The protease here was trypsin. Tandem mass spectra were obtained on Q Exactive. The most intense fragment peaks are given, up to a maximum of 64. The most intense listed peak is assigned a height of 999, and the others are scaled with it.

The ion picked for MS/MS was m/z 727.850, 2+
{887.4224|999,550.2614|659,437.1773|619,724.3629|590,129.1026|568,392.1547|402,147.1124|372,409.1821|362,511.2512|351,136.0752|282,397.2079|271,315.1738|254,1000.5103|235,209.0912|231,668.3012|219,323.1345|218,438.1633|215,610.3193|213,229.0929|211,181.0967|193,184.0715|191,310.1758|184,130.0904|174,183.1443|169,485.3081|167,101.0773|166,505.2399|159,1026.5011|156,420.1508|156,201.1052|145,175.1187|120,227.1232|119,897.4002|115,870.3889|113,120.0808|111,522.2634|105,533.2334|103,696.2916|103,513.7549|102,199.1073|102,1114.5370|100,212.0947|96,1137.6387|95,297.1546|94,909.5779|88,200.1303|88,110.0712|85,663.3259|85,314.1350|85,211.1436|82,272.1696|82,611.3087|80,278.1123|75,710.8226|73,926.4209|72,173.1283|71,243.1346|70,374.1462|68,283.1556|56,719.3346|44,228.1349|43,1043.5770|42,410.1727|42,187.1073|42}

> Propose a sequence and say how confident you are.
{"EPNNLYNVNSYK": "very strong, 99%"}

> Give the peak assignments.
y1 147.11, y2 310.18, y3 397.21, y4 511.25, y5 610.32, y6 724.36, y7 887.42, y8 1000.51, y11^2 663.33, y1-H2O 129.10, b2-H2O 209.09, b3-H2O 323.13, b4-H2O 437.18, b4-NH3 438.16, b5-H2O 550.26, a2 199.11, precursor-NH3^2 719.33, int NL 228.13, int NN 229.09, int YN 278.11, int NNLY 505.24, imm(Y) 136.08